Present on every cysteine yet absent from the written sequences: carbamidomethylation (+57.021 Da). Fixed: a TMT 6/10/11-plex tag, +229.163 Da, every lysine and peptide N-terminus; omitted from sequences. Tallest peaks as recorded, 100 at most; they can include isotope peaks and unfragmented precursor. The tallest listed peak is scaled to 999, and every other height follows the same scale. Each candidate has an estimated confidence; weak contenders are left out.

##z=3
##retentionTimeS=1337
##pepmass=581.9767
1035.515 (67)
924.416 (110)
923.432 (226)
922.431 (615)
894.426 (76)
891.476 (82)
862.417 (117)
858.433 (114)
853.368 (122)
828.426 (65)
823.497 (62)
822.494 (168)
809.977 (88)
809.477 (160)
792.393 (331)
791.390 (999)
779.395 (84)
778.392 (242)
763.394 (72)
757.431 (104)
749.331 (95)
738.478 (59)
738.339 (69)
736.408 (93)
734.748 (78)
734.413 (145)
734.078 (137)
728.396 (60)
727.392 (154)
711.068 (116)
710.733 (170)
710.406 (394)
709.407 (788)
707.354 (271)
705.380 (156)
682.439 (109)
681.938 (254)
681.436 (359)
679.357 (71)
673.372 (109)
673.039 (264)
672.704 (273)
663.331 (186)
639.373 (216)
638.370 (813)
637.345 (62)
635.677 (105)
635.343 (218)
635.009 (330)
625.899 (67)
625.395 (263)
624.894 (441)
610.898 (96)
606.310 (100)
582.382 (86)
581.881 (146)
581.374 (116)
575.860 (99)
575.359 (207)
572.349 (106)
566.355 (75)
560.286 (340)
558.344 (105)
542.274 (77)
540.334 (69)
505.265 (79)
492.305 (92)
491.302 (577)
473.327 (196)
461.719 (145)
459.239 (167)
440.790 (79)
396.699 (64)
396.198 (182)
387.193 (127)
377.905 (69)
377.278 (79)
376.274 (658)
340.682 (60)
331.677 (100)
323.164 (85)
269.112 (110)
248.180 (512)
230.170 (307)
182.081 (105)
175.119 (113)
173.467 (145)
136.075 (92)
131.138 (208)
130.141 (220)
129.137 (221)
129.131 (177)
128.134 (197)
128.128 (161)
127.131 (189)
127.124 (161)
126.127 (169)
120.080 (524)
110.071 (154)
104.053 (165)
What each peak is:
imm(M): 104.05
imm(F): 120.08
reporter ion: 126.13
reporter ion: 127.12
reporter ion: 127.13
reporter ion: 128.13
reporter ion: 128.13
reporter ion: 129.13
reporter ion: 129.14
reporter ion: 130.14
reporter ion: 131.14
intact tag: 230.17
y1: 376.27
y1 M+1: 377.28
y2: 491.30
y2 M+1: 492.31
b2: 505.27
b3: 606.31
y3: 638.37
y3 M+1: 639.37
b4: 663.33
y4: 709.41
y4 M+1: 710.41
b5-CH4SO: 727.39
b5-CH4SO M+1: 728.40
a5: 763.39
b5: 791.39
b5 M+1: 792.39
y5: 822.49
y5 M+1: 823.50
b6-CH4SO: 858.43
b6: 922.43
b6 M+1: 923.43
b7: 1035.52
Assignment: QM[Oxidation]TGQMLAFDK
Estimated probability: 0.99
Mods: oxidation on M2; Monoisotopic mass: 1742.9101 Da; Precursor error: -1.1 ppm; Explained intensity: 50%; Cleavages seen: 9 of 10; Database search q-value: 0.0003; Protein match: Sm protein B (CTHT_0072980, G0SHQ3)

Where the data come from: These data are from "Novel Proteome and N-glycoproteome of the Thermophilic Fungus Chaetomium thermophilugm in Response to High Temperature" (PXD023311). Source species: Thermochaetoides thermophila. The sample was digested using trypsin. Data were collected with HCD fragmentation on Q Exactive Plus.